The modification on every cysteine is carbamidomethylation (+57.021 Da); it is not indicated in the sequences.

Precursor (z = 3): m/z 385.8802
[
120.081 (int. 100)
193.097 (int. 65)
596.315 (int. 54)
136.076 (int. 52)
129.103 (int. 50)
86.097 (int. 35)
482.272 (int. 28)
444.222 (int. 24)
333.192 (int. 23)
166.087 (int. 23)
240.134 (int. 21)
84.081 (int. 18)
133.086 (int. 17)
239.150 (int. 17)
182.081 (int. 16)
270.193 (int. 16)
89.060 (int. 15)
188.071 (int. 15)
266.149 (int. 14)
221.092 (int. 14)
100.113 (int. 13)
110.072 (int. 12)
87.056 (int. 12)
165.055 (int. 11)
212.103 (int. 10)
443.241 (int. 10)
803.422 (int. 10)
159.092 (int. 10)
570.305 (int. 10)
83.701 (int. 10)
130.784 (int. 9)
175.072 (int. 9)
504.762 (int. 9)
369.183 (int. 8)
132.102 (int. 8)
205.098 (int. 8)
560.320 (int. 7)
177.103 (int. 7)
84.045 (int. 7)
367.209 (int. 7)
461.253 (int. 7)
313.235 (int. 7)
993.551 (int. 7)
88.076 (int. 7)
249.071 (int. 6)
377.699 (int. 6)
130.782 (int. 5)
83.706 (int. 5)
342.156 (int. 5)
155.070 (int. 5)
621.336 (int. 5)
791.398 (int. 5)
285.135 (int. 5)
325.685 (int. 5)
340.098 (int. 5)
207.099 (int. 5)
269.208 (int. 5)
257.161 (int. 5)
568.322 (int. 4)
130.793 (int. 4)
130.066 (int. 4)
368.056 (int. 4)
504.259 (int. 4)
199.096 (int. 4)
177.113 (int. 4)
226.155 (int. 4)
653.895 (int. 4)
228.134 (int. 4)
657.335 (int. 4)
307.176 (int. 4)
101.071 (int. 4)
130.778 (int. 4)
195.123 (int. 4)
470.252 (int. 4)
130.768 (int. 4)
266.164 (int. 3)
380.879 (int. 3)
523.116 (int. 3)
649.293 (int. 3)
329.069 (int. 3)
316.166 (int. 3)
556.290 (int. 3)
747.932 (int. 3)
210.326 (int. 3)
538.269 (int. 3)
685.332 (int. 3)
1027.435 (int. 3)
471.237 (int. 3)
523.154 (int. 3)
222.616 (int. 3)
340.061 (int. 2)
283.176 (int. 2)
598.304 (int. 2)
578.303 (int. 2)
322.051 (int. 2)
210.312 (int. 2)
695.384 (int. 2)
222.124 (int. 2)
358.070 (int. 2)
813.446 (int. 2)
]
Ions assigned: 205.098 y1, 333.192 y2, 461.253 y3, 560.320 y4, 270.193 b2, 482.272 b4, 596.315 b5, 695.384 b6, 316.166 y2-NH3, 443.241 y3-H2O, 444.222 y3-NH3, 222.616 y3-NH3^2, 657.335 y5-NH3, 377.699 y6-NH3^2, 367.209 b3-H2O, 578.303 b5-H2O, 568.322 a5, 84.045 imm. Q-NH3, 84.081 imm. K-NH3, 86.097 imm. L/I, 87.056 imm. N, 101.071 imm. Q, 159.092 imm. W
Sequence: RLDPNVQKW (confident)
Modified residues: none | Chemical formula: C52H82N16O14 | Backbone bonds with an ion: 6 of 8 | Source protein: Parafibromin (CDC73, Q6P1J9) | Residues: 484-492 | Taxon: Homo sapiens | Observed mass: 1154.619 Da

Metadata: The sample was sourced from Homo sapiens. Peptides analyzed as is, no protease digest. The data come from Q Exactive HF.